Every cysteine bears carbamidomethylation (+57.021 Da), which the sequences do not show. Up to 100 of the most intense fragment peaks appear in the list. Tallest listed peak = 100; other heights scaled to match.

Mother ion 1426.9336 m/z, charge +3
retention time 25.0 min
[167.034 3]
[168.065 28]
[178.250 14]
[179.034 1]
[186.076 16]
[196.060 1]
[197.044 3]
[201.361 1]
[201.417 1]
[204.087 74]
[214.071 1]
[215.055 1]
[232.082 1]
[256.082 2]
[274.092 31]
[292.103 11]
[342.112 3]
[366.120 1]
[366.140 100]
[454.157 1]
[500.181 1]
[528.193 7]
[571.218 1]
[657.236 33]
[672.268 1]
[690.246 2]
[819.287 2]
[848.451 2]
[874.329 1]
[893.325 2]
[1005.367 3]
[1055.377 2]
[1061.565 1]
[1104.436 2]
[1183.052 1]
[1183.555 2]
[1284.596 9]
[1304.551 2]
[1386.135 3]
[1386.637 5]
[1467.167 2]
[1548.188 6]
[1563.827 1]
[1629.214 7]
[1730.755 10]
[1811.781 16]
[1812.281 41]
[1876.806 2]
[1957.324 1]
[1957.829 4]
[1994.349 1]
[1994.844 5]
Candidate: STGKPTLYN(HexNAc4Hex5NeuAc1)VSLVMSDTAGTCY
Estimated probability: 0.90
Modified residues: an N-glycan of composition HexNAc4Hex5NeuAc1 on N9
Formula: C174H280N30O89S2
Monoisotopic mass: 4277.7748 Da
Precursor mass error: +1.0 ppm
Share of listed intensity explained: 74%
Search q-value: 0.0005
Organism: Homo sapiens
Measured neutral mass: 4277.779 Da
Peak identities: 168.065 HexNAc-2H2O; 186.076 HexNAc-H2O; 204.087 HexNAc; 274.092 NeuAc-H2O; 292.103 NeuAc; 342.112 y(2); 366.140 HexHexNAc; 500.181 y(4); 528.193 Hex2HexNAc; 571.218 y(5); 657.236 HexHexNAcNeuAc; 672.268 y(6); 848.451 b(8); 874.329 y(8); 1005.367 y(9); 1061.565 b(10); 1104.436 y(10); 1183.052 Y0²⁺; 1183.555 Y0²⁺+i; 1284.596 Y1²⁺; 1304.551 y(12); 1386.135 Y2²⁺; 1386.637 Y2²⁺+i; 1467.167 Y3²⁺; 1548.188 Y4²⁺; 1629.214 Y5²⁺

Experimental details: The origin of the sample is Homo sapiens. Experimental condition: material: blood plasma IgG; clinical group: healthy control. Proteins were subjected to digestion with trypsin. These are HCD spectra acquired on Orbitrap Fusion Lumos.